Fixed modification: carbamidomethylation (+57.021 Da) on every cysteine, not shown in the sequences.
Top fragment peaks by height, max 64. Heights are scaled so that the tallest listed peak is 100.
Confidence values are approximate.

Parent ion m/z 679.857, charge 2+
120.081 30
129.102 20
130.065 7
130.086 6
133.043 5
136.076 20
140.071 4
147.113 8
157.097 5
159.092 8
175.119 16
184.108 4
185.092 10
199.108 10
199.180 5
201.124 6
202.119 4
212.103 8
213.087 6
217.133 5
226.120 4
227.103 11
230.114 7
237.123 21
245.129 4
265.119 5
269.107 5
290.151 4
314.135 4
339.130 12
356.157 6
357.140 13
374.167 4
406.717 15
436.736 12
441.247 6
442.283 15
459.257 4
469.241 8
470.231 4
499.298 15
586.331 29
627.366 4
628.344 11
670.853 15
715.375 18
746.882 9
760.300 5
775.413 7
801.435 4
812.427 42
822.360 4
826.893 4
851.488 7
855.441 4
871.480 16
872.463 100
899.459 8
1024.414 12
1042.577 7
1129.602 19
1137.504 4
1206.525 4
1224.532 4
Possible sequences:
#1 QTSGLPFGQ(+0.98)PIGR [0.95]
Calculated monoisotopic mass: 1357.6990 Da
Intensity explained: 46%
Protein: Inter-alpha-trypsin inhibitor heavy chain 3b, tandem duplicate 1 (LOC127372346, A0A8P4KPX1)
Protein's organism: Dicentrarchus labrax
Observed mass: 1357.699 Da
Residues whose order the peaks leave open: Q1-T2, G8-Q9, P10-G12
Marked peaks: 872.463 [y8]; 120.081 [immonium F]; 1129.602 [y11]; 175.119 [y1]; 670.853 [p-H2O²⁺]; 442.283 [y4]; 357.140 [b4-NH3]; 436.736 [y8²⁺]; 628.344 [y6]; 227.103 [internal-Q(+0.98)P]; 199.108 [internal-Q(+0.98)P-CO]; 469.241 [b5-H2O]; 212.103 [b2-H2O]; 230.114 [b2]; 775.413 [y7]; 1042.577 [y10]; 356.157 [b4-H2O]; 213.087 [b2-NH3]; 217.133 [internal-PF-CO]; 374.167 [b4]; 202.119 [a2]; 855.441 [y8-NH3]; 245.129 [internal-PF]; 470.231 [b5-NH3]

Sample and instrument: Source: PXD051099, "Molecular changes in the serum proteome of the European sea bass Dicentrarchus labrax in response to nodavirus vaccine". The sample analysed here came from Dicentrarchus labrax. Sample conditions: material: blood serum. Proteolysis was carried out with trypsin. Spectra from Orbitrap Exploris 480.